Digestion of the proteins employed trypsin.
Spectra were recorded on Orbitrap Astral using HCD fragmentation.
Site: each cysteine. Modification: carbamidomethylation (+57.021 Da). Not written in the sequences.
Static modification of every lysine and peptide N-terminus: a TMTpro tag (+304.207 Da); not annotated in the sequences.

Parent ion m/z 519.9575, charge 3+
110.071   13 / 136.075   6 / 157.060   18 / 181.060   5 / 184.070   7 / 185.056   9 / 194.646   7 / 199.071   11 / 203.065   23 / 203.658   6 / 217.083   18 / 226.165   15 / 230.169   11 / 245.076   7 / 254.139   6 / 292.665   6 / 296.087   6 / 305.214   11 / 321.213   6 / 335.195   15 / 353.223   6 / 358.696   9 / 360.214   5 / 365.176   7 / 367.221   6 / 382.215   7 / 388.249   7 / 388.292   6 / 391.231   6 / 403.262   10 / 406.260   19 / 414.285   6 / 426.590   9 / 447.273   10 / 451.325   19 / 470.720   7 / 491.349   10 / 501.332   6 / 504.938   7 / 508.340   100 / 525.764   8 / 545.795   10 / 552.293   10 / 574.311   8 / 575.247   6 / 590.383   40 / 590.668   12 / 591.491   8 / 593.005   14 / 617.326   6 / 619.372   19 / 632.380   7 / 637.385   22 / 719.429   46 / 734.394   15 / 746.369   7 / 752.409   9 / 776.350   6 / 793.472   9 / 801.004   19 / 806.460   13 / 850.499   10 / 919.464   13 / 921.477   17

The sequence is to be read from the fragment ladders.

Precursor record: m/z 519.9575 | charge 3+ | neutral mass 1556.851 Da.

Stepping through the y ions from the C-terminus, beginning from water plus a proton (19.018):
y1 451.325: +432.307 = K(+304.21)
y2 508.340: +57.015 = G
y3 637.385: +129.045 = E
y4 752.409: +115.024 = D
MH+ - last y ion: 805.45 = an open gap

Reading from the N-terminal end, the b series starts at a proton (1.007):
b1 406.260: +405.253 = T with the terminal +304.21
b3 590.383: +184.123 = maybe A + L/I; order not shown
b4 719.429: +129.046 = E
b5 806.460: +87.031 = S
b6 921.477: +115.017 = D
From the final b ion to the whole peptide (MH+ minus water): 618.37 = maybe K(+304.21) + W; order not shown

Combined: T<gap 184.123>ESDEGK. These steps give only the mass of each gap.

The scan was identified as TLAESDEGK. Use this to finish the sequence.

Gap 184.123 -> LA (184.121)
Peptide mass: 1556.854 Da (calculated).

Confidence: 0.99
Peaks accounted for: 185.056 is int. SD-H2O, 199.071 is int. ES-H2O, 203.065 is int. SD, 217.083 is int. ES, 226.165 is y1++, 245.076 is int. DE, 305.214 is cleaved tag, 406.260 is b1+, 451.325 is y1+, 491.349 is a2+, 501.332 is b2-H2O+, 508.340 is y2+, 590.383 is b3+, 619.372 is y3-H2O+, 637.385 is y3+, 719.429 is b4+, 734.394 is y4-H2O+, 752.409 is y4+, 806.460 is b5+, 921.477 is b6+